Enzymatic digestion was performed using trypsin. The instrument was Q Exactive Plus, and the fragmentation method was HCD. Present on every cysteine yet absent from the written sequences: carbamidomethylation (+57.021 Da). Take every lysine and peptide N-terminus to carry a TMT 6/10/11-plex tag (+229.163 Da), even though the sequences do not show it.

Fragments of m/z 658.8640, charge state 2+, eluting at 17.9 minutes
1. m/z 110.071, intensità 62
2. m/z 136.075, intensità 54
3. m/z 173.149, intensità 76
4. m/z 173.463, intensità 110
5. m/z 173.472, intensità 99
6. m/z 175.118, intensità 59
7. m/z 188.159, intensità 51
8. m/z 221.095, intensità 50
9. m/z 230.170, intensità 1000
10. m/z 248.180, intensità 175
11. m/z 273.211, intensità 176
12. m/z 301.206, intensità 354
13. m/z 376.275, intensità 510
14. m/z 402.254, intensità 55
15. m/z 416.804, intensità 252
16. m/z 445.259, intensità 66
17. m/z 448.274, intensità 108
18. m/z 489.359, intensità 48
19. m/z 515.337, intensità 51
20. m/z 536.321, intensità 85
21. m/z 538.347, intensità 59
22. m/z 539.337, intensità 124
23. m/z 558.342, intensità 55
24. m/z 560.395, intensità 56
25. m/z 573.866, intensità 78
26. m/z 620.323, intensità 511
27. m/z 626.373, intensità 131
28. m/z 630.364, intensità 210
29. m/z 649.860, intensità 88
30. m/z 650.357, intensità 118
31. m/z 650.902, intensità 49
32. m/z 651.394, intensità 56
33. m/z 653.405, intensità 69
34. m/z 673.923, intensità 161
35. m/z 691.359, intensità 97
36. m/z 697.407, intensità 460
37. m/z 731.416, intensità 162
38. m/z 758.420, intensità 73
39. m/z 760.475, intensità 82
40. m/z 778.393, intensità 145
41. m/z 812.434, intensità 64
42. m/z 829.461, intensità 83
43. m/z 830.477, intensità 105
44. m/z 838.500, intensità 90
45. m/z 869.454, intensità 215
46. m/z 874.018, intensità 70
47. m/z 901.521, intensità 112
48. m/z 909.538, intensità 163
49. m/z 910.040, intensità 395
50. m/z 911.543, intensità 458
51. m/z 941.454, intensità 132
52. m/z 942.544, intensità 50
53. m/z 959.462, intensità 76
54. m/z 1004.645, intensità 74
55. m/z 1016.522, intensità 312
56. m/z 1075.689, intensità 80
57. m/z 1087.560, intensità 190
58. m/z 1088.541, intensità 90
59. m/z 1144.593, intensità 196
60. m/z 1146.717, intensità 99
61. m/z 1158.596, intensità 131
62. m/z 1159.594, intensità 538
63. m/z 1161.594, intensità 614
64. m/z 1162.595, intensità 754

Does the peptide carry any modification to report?
No, there is none to report.

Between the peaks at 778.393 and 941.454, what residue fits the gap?
For a gap of 163.061, the match is tyrosine (Y), with residue mass 163.063.

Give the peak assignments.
{"immonium Y": 136.08, "cleaved tag": 230.17, "a1": 273.21, "b1": 301.21, "y1": 376.28, "b2": 448.27, "y2": 539.34, "b4": 620.32, "y3": 626.37, "precursor-H2O++": 649.86, "precursor-NH3++": 650.36, "b5": 691.36, "y4": 697.41, "b6": 778.39, "y5": 812.43, "y6": 869.45, "b7": 941.45, "y7": 1016.52}

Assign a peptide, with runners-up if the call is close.
* AFGDASYK - confident, 99%

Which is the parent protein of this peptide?
Type 2C protein phosphatase-like protein (CTHT_0005940, G0RY99, Chaetomium thermophilum), residues 412 to 419.

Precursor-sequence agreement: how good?
m/z calculated: 658.8662. Resulting error: -3.3 ppm.

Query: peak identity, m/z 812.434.
For m/z 812.434, the assignment is y5: the last 5 residues (DASYK), charge 1+.

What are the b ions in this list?
b1, b2, b4, b5, b6 and b7.